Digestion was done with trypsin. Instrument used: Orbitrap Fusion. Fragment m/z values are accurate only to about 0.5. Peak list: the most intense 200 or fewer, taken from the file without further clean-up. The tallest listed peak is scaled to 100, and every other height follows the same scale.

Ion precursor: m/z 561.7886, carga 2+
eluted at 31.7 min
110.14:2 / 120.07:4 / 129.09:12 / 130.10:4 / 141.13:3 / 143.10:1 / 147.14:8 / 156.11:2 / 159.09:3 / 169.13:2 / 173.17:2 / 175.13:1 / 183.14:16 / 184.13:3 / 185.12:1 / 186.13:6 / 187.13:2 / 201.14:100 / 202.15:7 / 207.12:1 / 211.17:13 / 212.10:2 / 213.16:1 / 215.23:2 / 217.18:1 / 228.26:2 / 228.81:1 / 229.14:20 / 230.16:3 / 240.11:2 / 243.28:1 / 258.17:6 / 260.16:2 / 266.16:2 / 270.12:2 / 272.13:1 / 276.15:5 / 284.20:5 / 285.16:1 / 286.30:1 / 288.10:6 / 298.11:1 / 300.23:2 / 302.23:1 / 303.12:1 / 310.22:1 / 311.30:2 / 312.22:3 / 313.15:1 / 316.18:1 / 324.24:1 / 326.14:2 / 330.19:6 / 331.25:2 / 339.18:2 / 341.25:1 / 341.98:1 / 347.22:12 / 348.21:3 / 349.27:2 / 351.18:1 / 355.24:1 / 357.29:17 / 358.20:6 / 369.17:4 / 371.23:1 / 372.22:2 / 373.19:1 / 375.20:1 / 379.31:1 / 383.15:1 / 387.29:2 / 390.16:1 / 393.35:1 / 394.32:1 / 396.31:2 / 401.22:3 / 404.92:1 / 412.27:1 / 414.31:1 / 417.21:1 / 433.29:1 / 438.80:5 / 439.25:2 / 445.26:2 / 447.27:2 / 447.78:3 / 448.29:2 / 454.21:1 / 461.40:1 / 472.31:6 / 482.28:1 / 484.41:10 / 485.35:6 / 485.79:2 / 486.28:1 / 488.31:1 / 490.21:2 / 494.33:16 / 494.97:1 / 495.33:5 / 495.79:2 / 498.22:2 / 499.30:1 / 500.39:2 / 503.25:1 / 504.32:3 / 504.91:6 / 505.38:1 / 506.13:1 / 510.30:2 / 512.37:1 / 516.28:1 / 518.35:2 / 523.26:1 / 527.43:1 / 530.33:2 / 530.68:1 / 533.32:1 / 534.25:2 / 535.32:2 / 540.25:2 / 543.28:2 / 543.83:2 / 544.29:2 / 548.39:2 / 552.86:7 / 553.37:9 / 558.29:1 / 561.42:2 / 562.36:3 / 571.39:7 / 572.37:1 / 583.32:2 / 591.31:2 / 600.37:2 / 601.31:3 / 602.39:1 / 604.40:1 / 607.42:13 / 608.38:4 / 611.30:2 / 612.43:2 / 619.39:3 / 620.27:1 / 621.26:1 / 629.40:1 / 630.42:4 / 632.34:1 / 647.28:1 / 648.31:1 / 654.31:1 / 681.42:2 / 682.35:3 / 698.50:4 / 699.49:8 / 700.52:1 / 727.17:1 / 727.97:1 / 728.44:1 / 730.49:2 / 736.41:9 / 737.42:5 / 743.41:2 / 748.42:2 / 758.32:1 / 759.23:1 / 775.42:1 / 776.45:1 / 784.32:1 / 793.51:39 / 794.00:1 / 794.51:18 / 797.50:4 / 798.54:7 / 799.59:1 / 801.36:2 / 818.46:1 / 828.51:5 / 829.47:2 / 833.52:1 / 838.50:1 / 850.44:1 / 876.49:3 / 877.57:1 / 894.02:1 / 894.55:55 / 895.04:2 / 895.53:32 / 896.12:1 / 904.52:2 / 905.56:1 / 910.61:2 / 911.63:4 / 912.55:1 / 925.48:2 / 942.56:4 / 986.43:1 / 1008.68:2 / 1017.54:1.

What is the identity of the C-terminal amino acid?
Lysine (K)

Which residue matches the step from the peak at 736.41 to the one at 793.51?
The step is 57.10; glycine (G) has residue mass 57.02 and matches it.

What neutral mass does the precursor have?
The calculation (m/z − 1.00728) × 2 returns 1121.563 Da.

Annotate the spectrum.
[(147.14, "y1"), (276.15, "y2"), (347.22, "y3"), (494.33, "y4"), (607.42, "y5"), (736.41, "y6"), (793.51, "y7"), (894.55, "y8"), (229.14, "b2"), (129.09, "y1-H2O"), (258.17, "y2-H2O"), (876.49, "y8-H2O"), (211.17, "b2-H2O"), (312.22, "b3-H2O"), (369.17, "b4-H2O"), (498.22, "b5-H2O"), (201.14, "a2"), (748.42, "a7"), (120.07, "imm. F"), (608.38, "y5 13C"), (737.42, "y6 13C"), (877.57, "y8-H2O 13C")]

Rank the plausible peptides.
DLTGELFAEK (confident)

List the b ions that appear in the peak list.
b2.

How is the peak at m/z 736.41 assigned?
The peak at m/z 736.41 comes from y6, that is, the last 6 residues (ELFAEK), charge 1+.

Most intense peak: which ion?
m/z 201.14 is due to a2, that is, the first 2 residues (DL), charge 1+, minus CO.

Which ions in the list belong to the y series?
y1, y2, y3, y4, y5, y6, y7 and y8.